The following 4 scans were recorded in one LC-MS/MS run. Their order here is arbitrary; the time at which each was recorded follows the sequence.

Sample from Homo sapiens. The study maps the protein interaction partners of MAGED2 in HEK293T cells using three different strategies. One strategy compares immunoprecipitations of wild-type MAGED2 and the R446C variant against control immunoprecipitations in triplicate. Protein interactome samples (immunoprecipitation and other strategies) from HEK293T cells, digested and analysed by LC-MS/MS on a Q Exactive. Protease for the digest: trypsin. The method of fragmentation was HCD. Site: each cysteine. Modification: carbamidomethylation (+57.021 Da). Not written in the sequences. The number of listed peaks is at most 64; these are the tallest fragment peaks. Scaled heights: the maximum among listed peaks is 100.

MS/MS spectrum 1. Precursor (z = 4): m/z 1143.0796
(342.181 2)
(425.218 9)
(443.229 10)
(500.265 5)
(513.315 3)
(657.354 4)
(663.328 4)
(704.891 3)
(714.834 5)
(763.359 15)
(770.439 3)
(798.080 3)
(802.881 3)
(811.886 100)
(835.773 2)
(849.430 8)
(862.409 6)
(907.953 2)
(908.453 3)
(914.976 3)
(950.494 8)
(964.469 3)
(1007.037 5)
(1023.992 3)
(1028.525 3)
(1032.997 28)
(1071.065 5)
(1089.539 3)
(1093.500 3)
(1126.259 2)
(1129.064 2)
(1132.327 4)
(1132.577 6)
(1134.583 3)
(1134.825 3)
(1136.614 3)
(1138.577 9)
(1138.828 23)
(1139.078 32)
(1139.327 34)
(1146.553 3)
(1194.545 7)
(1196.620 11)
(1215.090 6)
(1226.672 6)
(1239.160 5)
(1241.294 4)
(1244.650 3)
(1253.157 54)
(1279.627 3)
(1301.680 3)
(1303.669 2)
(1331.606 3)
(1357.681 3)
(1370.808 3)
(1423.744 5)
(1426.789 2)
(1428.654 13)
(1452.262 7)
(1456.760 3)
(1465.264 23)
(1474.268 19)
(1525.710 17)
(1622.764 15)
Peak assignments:
| m/z | ion |
|---|---|
| 811.89 | y14²⁺ |
| 1253.16 | b21²⁺ |
| 1139.33 | precursor-NH3⁴⁺ M+2 |
| 1139.08 | precursor-NH3⁴⁺ M+1 |
| 1033.00 | y18²⁺ |
| 1465.26 | b25-H2O²⁺ |
| 1138.83 | precursor-NH3⁴⁺ |
| 1474.27 | b25²⁺ |
| 1525.71 | y13 |
| 763.36 | y13²⁺ |
| 1622.76 | y14 |
| 1428.65 | y12 |
| 1196.62 | b20²⁺ |
| 443.23 | internal PPFT |
| 425.22 | y7²⁺ |
| 1138.58 | precursor-H2O⁴⁺ |
| 849.43 | y7 |
| 950.49 | b16²⁺ |
| 1194.55 | y10 |
| 862.41 | y15²⁺ |
| 1226.67 | b10 |
| 1215.09 | y21²⁺ |
| 1071.07 | b18²⁺ |
| 714.83 | y12²⁺ |
| 1423.74 | b24²⁺ |
| 500.27 | y4 |
| 1007.04 | b17²⁺ |
| 657.35 | b11²⁺ |
| 663.33 | y5 |
| 704.89 | b12-H2O²⁺ |
| 1093.50 | y9 |
| 802.88 | y14-H2O²⁺ |
| 914.98 | b15²⁺ |
| 1331.61 | y11 |
| 770.44 | b13²⁺ |
| 1301.68 | b22²⁺ |
| 1089.54 | y19²⁺ |
| 1023.99 | y18-H2O²⁺ |
| 798.08 | b20³⁺ |
| 1146.55 | y20²⁺ |
| 1244.65 | b21-NH3²⁺ |
| 1426.79 | b12 |
| 835.77 | b21³⁺ |
| 342.18 | internal PPF |
Top hit: HILRPYLAFDSILCEALQHNLPPFTPPPHTEDSVYPMPR
Match probability: 99%
Retention time: 38.7 min

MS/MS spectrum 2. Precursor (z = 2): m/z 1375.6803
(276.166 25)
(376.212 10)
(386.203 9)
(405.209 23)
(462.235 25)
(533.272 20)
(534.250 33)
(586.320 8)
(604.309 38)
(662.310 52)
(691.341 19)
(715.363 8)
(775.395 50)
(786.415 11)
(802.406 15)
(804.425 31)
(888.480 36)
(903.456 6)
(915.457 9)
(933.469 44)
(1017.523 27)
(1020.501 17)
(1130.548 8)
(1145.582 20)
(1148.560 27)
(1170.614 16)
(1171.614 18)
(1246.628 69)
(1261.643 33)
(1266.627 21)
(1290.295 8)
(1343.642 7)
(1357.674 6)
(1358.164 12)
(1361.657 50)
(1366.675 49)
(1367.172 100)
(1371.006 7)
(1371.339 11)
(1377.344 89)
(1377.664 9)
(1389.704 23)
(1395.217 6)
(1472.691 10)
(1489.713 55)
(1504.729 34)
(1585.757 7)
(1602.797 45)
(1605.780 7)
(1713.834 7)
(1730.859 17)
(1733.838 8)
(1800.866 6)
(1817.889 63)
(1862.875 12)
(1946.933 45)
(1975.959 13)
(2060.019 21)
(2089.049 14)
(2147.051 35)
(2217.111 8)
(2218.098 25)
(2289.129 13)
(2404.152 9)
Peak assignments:
| m/z | ion |
|---|---|
| 1367.17 | precursor-NH3²⁺ |
| 1246.63 | y10 |
| 1817.89 | y15 |
| 1489.71 | y12 |
| 662.31 | y5 |
| 1361.66 | y11 |
| 775.40 | y6 |
| 1366.68 | precursor-H2O²⁺ |
| 1946.93 | y16 |
| 1602.80 | y13 |
| 933.47 | b9 |
| 604.31 | b6 |
| 888.48 | y7 |
| 2147.05 | y18 |
| 1504.73 | b14 |
| 1261.64 | b12 |
| 534.25 | y4 |
| 804.43 | b8 |
| 1148.56 | b11 |
| 1017.52 | y8 |
| 462.24 | b4 |
| 276.17 | y2 |
| 2218.10 | y19 |
| 405.21 | y3 |
| 1389.70 | b13 |
| 1266.63 | y22²⁺ |
| 2060.02 | y17 |
| 1145.58 | y9 |
| 533.27 | b5 |
| 691.34 | b7 |
| 1730.86 | y14 |
| 1020.50 | b10 |
| 2089.05 | b19 |
| 2289.13 | y20 |
| 1975.96 | b18 |
| 1862.88 | b17 |
| 786.42 | b8-H2O |
| 1472.69 | y12-NH3 |
| 2404.15 | y21 |
| 915.46 | b9-H2O |
| 386.20 | internal AKDA |
| 1130.55 | b11-H2O |
| 1733.84 | b16 |
| 2217.11 | b20 |
| 1605.78 | b15 |
| 1713.83 | y14-NH3 |
| 1343.64 | y11-H2O |
| 1800.87 | y15-NH3 |
Top hit: FAKDAASLESQLQDTQELLQEETR
Match probability: 99%
Retention time: 32.9 min

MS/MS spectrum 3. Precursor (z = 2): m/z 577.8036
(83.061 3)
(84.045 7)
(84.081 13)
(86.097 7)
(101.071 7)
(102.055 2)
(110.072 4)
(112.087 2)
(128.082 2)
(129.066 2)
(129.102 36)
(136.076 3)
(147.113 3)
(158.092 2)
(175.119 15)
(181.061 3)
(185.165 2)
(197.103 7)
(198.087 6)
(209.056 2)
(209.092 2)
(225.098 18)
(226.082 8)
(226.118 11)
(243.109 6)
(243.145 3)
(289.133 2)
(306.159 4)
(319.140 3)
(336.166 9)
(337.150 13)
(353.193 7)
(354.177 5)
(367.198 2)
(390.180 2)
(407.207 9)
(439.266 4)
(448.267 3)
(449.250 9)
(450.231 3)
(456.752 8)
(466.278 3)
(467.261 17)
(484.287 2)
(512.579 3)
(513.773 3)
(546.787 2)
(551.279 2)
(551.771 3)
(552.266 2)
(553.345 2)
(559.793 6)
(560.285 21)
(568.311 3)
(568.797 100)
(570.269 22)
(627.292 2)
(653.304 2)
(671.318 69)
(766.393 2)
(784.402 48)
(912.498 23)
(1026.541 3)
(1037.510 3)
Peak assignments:
| m/z | ion |
|---|---|
| 568.80 | precursor-H2O²⁺ |
| 671.32 | y5 |
| 784.40 | y6 |
| 912.50 | y7 |
| 570.27 | y4 |
| 225.10 | b2-H2O |
| 467.26 | b4-NH3 |
| 175.12 | y1 |
| 84.08 | K-NH3 immonium |
| 407.21 | y3 |
| 336.17 | y5²⁺ |
| 226.08 | b2-NH3 |
| 456.75 | y7²⁺ |
| 84.05 | Q-NH3 immonium |
| 353.19 | b3-H2O |
| 101.07 | a1 |
| 86.10 | L/I immonium |
| 243.11 | b2 |
| 354.18 | b3-NH3 |
| 306.16 | y2 |
| 136.08 | Y immonium |
| 568.31 | b5-NH3 |
| 513.77 | y8²⁺ |
| 1026.54 | y8 |
| 243.15 | internal NK |
| 466.28 | b4-H2O |
| 484.29 | b4 |
| 289.13 | y2-NH3 |
| 653.30 | y5-H2O |
| 766.39 | y6-H2O |
| 552.27 | y4-H2O |
| 112.09 | R-NH3 immonium |
| 158.09 | y1-NH3 |
| 390.18 | y3-NH3 |
Top hit: QNKLTYTMR
Match probability: 99%
Retention time: 16.0 min

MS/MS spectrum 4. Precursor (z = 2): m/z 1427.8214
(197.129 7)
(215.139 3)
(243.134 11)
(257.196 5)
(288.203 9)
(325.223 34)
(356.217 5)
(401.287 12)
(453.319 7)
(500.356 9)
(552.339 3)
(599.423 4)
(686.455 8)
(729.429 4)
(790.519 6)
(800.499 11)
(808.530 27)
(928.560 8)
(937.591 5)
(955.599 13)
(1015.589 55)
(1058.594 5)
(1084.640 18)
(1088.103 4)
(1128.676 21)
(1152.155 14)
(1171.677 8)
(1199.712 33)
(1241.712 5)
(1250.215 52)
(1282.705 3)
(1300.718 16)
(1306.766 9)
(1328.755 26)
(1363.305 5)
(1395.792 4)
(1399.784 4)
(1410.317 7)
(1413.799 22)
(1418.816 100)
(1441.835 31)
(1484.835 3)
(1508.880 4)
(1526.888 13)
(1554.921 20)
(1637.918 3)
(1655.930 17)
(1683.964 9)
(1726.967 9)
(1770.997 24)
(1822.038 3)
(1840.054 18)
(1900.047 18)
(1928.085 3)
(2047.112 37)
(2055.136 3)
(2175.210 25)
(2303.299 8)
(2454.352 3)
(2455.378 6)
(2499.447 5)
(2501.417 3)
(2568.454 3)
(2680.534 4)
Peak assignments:
| m/z | ion |
|---|---|
| 1418.82 | precursor-H2O²⁺ |
| 1015.59 | y9 |
| 1250.22 | y22²⁺ |
| 2047.11 | y18 |
| 325.22 | internal PVK |
| 1199.71 | y11 |
| 1441.84 | y13 |
| 808.53 | b7 |
| 1328.76 | y12 |
| 2175.21 | y19 |
| 1771.00 | y16 |
| 1413.80 | b12 |
| 1128.68 | y10 |
| 1554.92 | y14 |
| 1084.64 | b9 |
| 1900.05 | y17 |
| 1840.05 | b16 |
| 1655.93 | b14 |
| 1300.72 | b11 |
| 1152.16 | y20²⁺ |
| 955.60 | b8 |
| 1526.89 | b13 |
| 401.29 | y3 |
| 800.50 | y7 |
| 243.13 | b2 |
| 1726.97 | b15 |
| 1683.96 | y15 |
| 1306.77 | y23²⁺ |
| 500.36 | y4 |
| 288.20 | y2 |
| 1171.68 | b10 |
| 686.46 | y6 |
| 928.56 | y8 |
| 2303.30 | y20 |
| 197.13 | internal PV |
| 453.32 | internal PVKK |
| 790.52 | b7-H2O |
| 937.59 | b8-H2O |
| 1241.71 | y22-NH3²⁺ |
| 257.20 | internal KK |
| 1363.31 | y24²⁺ |
| 356.22 | b3 |
| 2680.53 | b24 |
| 1508.88 | b13-H2O |
| 1088.10 | y19²⁺ |
| 729.43 | internal PVKKFE |
| 1395.79 | b12-H2O |
| 599.42 | y5 |
| 1822.04 | b16-H2O |
| 1282.71 | b11-H2O |
| 1637.92 | b14-H2O |
| 2055.14 | b18 |
| 552.34 | b5 |
| 2454.35 | b22 |
| 215.14 | a2 |
Top hit: ELLPVKKFESEILEAISQNSVVIIR
Match probability: 99%
Retention time: 43.1 min